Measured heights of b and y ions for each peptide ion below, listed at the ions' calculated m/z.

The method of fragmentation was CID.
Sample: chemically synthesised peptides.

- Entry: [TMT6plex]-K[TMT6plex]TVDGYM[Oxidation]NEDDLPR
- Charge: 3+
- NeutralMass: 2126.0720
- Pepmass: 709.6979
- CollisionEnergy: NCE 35
385.256 7 = y3
394.276 1 = b3²⁺
451.789 16 = b4²⁺
500.283 5 = y4
561.832 1 = b6²⁺
635.349 1 = b7²⁺
688.476 100 = b2
756.892 1 = b9²⁺
814.406 5 = b10²⁺
871.919 8 = b11²⁺
902.571 1 = b4
928.461 2 = b12²⁺
1225.515 4 = y10
//

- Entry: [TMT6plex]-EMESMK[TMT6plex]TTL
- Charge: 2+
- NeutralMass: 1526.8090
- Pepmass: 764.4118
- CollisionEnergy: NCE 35
359.213 19 = b1
490.253 12 = b2
585.309 3 = y8²⁺
597.817 38 = b6²⁺
619.296 36 = b3
648.341 43 = b7²⁺
691.455 17 = y4
698.864 100 = b8²⁺
706.328 18 = b4
822.496 9 = y5
837.368 9 = b5
909.528 33 = y6
1038.570 19 = y7
1169.611 29 = y8
1194.626 4 = b6
//

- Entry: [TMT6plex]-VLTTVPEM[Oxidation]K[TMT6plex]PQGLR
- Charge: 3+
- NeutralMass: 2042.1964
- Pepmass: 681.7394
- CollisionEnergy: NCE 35
288.203 4 = y2
329.239 50 = b1
345.224 7 = y3
442.323 35 = b2
464.301 13 = y6²⁺
473.283 4 = y4
537.818 92 = y7²⁺
543.370 20 = b3
570.336 56 = y5
602.339 6 = y8²⁺
644.418 52 = b4
650.866 36 = y9²⁺
700.400 14 = y10²⁺
737.441 64 = b9²⁺
743.486 100 = b5
750.924 24 = y11²⁺
785.968 4 = b10²⁺
801.448 25 = y12²⁺
840.539 2 = b6
849.997 11 = b11²⁺
857.990 68 = y13²⁺
878.508 15 = b12²⁺
927.594 6 = y6
935.050 46 = b13²⁺
969.582 51 = b7
1074.629 1 = y7
1116.617 1 = b8
1203.672 2 = y8
1300.724 18 = y9
1399.793 1 = y10
//

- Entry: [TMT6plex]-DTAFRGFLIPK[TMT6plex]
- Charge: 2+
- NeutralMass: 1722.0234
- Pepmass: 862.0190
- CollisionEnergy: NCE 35
345.197 2 = b1
376.276 5 = y1
473.328 51 = y2
517.282 1 = b3
569.316 2 = b8²⁺
586.413 4 = y3
603.882 1 = y8²⁺
625.858 4 = b9²⁺
639.400 2 = y9²⁺
664.350 1 = b4
674.385 3 = b10²⁺
689.924 100 = y10²⁺
699.497 2 = y4
820.451 6 = b5
903.586 6 = y6
1024.541 1 = b7
1137.625 5 = b8
1206.756 2 = y8
1250.709 40 = b9
1378.841 3 = y10
//

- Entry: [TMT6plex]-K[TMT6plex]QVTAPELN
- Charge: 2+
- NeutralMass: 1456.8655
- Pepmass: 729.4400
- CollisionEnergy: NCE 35
246.145 2 = y2
458.305 11 = b4²⁺
472.240 21 = y4
493.824 32 = b5²⁺
542.350 3 = b6²⁺
543.277 5 = y5
587.428 5 = b1
606.871 79 = b7²⁺
644.325 2 = y6
663.413 100 = b8²⁺
814.555 12 = b3
871.452 2 = y8
915.603 8 = b4
986.640 37 = b5
1212.735 3 = b7
//

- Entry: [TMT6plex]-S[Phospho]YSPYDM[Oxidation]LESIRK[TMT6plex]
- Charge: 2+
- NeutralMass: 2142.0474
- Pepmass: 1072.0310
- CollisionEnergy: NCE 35
376.276 19 = y1
397.169 8 = b1
487.813 2 = y6²⁺
532.377 12 = y2
561.331 4 = y7²⁺
618.845 1 = y8²⁺
645.461 9 = y3
647.264 5 = b3
700.376 3 = y9²⁺
732.493 34 = y4
744.317 5 = b4
748.903 4 = y10²⁺
792.419 2 = y11²⁺
861.536 8 = y5
873.950 18 = y12²⁺
884.397 100 = b12²⁺
907.380 9 = b5
974.620 60 = y6
1121.655 95 = y7
1169.442 2 = b7
1236.682 4 = y8
1282.526 2 = b8
1399.745 2 = y9
1411.569 11 = b9
1496.798 31 = y10
1498.601 6 = b10
1583.830 7 = y11
1611.685 2 = b11
1746.893 11 = y12
1767.786 4 = b12
//

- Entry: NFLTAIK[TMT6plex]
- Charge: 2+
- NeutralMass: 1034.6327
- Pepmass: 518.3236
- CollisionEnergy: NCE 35
262.119 19 = b2
331.226 2 = y4²⁺
375.203 45 = b3
376.276 100 = y1
387.768 8 = y5²⁺
461.302 3 = y6²⁺
476.250 31 = b4
489.360 89 = y2
547.287 27 = b5
560.397 40 = y3
660.372 50 = b6
661.445 88 = y4
774.529 25 = y5
//

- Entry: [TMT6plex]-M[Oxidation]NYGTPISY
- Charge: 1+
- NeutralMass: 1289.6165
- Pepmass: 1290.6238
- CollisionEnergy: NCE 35
377.206 2 = b1
479.250 3 = y4
491.249 4 = b2
654.312 15 = b3
711.333 10 = b4
800.383 1 = y7
812.381 100 = b5
909.434 2 = b6
914.425 4 = y8
1022.518 79 = b7
1109.550 44 = b8
//

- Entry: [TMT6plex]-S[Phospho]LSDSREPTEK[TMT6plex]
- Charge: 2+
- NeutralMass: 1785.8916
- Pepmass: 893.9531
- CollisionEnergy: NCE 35
376.276 39 = y1
397.169 9 = b1
478.226 1 = b6²⁺
494.785 4 = y6²⁺
505.318 6 = y2
510.253 2 = b2
538.301 28 = y7²⁺
542.747 8 = b7²⁺
591.274 9 = b8²⁺
595.814 5 = y8²⁺
597.285 7 = b3
606.366 3 = y3
639.330 7 = y9²⁺
641.798 2 = b9²⁺
695.872 19 = y10²⁺
703.419 36 = y4
706.319 20 = b10²⁺
712.312 54 = b4
799.344 13 = b5
832.461 31 = y5
955.445 6 = b6
988.562 6 = y6
1075.594 100 = y7
1084.487 15 = b7
1190.621 7 = y8
1277.653 12 = y9
1282.588 2 = b9
1390.738 6 = y10
1411.630 15 = b10
//

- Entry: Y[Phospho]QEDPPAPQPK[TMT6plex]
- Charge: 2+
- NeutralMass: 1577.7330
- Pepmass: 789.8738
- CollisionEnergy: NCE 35
372.096 4 = b2
376.276 4 = y1
433.768 1 = y6²⁺
473.328 26 = y2
482.295 100 = y7²⁺
501.138 2 = b3
539.808 3 = y8²⁺
601.387 1 = y3
604.330 4 = y9²⁺
616.165 6 = b4
698.440 43 = y4
713.218 3 = b5
769.477 3 = y5
866.530 4 = y6
881.308 25 = b7
963.582 15 = y7
978.360 1 = b8
1078.609 3 = y8
1106.419 9 = b9
//

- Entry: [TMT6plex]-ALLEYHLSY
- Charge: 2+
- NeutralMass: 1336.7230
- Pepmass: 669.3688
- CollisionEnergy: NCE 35
301.207 5 = b1
382.197 1 = y3
414.291 4 = b2
478.774 100 = b6²⁺
519.256 3 = y4
527.375 2 = b3
535.316 59 = b7²⁺
578.832 78 = b8²⁺
656.418 19 = b4
682.320 5 = y5
819.481 37 = b5
956.540 9 = b6
//

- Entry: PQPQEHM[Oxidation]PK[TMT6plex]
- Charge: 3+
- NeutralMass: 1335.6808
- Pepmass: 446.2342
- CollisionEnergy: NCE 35
226.119 14 = b2
310.686 2 = y3²⁺
359.169 3 = b6²⁺
379.215 2 = y4²⁺
432.687 12 = b7²⁺
473.328 13 = y2
556.292 100 = y7²⁺
620.364 2 = y3
717.331 1 = b6
//